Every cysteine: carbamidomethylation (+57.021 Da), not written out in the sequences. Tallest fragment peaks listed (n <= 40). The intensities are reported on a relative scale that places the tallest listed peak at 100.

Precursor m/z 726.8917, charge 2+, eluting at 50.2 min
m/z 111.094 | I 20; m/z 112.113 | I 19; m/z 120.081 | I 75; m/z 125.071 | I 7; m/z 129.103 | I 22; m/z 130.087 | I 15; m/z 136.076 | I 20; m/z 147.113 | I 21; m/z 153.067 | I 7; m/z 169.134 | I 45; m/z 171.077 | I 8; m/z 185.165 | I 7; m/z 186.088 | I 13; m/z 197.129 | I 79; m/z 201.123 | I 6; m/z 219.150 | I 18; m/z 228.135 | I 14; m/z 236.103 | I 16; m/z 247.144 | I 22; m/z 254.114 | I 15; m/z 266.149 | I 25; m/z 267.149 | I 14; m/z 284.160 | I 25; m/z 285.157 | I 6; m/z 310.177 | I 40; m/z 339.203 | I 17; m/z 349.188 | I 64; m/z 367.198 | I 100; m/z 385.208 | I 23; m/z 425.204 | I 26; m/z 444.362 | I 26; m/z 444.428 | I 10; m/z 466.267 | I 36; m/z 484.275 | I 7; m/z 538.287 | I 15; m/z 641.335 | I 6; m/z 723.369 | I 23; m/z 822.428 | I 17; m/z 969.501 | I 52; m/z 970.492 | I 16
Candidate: [Delta:H(2)C(2)]-LGSTVFVANLDYK
Assignment confidence: probable, 90%
Modified residues: an acetaldehyde adduct on the N-terminus; Calculated mass: 1451.7660 Da; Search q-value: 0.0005; Protein: Heterogeneous nuclear ribonucleoprotein M (HNRNPM, P52272); Organism: Homo sapiens; Observed mass: 1451.769 Da; Order not shown by the fragments: L1-G2, A8-N9
Ion assignments:
- b4-H2O, 367.198
- b2, 197.129
- imm(F), 120.081
- y8, 969.501
- a2, 169.134
- y2, 310.177
- b5-H2O, 466.267
- y3, 425.204
- b3-H2O, 266.149
- b3, 284.160
- b4, 385.208
- y6, 723.369
- y1-H2O, 129.103
- internal-VF, 247.144
- y1, 147.113
- imm(Y), 136.076
- a1, 112.113
- internal-VF-CO, 219.150
- y7, 822.428
- y1-NH3, 130.087
- y4, 538.287
- internal-NL, 228.135
- internal-AN, 186.088
- b5, 484.275
- internal-TV, 201.123
- internal-VAN, 285.157

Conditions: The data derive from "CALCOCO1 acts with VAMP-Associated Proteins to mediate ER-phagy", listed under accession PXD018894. The biological material was derived from Homo sapiens. Sample details: strain: Flp-In T-REx HEK293; material: cell lysate; genotype: stable expression of EGFP-CALCOCO1; treatment: bait: EGFP-CALCOCO1; extract: GFP immunoprecipitate. Protein cleavage by trypsin. Instrument used: Q Exactive. Fragmentation used: HCD.